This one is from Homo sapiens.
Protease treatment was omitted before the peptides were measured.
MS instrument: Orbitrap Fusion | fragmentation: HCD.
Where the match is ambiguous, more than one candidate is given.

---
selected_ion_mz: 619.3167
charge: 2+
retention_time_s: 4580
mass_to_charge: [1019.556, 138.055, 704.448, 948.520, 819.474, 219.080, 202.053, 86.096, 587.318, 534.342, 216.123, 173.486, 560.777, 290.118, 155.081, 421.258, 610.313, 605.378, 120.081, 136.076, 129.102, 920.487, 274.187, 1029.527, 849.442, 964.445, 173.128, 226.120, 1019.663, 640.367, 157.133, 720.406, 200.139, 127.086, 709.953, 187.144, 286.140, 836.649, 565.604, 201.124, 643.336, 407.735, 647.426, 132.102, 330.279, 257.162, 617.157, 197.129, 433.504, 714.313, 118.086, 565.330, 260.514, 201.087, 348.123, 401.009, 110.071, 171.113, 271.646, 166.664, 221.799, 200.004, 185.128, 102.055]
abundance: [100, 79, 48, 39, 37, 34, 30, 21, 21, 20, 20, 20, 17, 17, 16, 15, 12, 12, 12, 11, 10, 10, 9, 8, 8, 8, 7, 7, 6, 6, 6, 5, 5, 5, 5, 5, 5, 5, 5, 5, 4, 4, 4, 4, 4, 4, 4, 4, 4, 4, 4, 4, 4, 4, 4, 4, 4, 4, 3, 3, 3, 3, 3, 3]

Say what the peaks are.
y_1 at 118.086 | y_2 at 274.187 | y_3 at 421.258 | y_4 at 534.342 | y_5 at 647.426 | y_6 at 704.448 | y_7 at 819.474 | y_8 at 948.520 | y_9 at 1019.556 | b_2 at 219.080 | b_3 at 290.118 | b_9 at 964.445 | b_10^2 at 560.777 | y_2-17 at 257.162 | b_2-64 at 155.081 | b_3-64 at 226.120 | p-64^2 at 587.318 | p-18^2 at 610.313 | int(GL) at 171.113 | int(AE) at 201.087 | int(DGL) at 286.140 | int(M[Oxidation]AE) at 348.123 | imm L/I at 86.096 | imm E at 102.055 | imm F at 120.081

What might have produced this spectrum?
AM[Oxidation]AEDGLLFRV
Confidence: near certain

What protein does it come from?
Cationic amino acid transporter 3 (SLC7A3, Q8WY07), residues 362 to 372.